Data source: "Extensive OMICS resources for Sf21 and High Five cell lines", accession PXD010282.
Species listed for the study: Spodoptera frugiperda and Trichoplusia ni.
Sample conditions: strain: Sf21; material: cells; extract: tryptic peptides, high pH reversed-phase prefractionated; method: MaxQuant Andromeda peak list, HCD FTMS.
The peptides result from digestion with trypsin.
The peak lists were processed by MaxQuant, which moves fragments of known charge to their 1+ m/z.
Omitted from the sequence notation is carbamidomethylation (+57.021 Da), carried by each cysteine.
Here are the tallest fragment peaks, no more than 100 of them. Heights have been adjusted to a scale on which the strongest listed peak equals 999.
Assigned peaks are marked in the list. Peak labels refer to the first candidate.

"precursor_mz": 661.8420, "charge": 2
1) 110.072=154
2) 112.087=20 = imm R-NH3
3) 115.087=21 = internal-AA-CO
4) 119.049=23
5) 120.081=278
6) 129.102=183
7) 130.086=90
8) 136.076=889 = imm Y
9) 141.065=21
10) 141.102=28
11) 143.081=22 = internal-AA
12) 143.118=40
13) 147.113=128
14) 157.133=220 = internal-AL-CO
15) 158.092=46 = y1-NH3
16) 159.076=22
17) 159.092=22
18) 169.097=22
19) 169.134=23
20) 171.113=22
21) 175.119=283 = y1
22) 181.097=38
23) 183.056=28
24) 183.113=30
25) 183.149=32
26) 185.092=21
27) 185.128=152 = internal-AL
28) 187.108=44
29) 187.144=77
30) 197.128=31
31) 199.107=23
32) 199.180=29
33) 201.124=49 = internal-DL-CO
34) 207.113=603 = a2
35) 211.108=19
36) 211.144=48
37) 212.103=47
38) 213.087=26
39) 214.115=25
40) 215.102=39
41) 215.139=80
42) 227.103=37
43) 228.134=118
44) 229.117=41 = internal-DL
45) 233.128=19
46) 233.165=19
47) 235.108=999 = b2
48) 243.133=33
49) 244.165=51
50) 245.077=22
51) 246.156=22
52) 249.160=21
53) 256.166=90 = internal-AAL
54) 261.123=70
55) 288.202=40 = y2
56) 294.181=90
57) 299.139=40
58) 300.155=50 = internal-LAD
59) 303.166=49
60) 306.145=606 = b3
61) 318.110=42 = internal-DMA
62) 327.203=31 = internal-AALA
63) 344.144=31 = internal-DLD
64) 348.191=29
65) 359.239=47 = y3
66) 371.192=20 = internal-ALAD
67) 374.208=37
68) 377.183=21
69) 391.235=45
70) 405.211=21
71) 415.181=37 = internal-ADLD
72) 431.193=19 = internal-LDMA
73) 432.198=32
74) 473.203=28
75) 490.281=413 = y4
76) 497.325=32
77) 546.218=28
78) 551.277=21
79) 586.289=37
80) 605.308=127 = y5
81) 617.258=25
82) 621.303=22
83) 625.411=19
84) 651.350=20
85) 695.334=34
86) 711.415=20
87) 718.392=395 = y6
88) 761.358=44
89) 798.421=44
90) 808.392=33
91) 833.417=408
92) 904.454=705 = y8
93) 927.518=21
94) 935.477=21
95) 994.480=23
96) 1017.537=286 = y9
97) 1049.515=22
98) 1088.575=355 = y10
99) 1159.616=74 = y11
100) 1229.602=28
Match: YAALADLDMALR
Posterior probability: 99%
Could also be: none
Mods: none; Formula: C58H95N15O18S; Calculated monoisotopic mass: 1321.6700 Da; Precursor mass error: -0.4 ppm; Backbone bonds with an ion: 10 of 11; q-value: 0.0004; Observed mass: 1321.669 Da; Order not fixed by the main ion series: A5-D6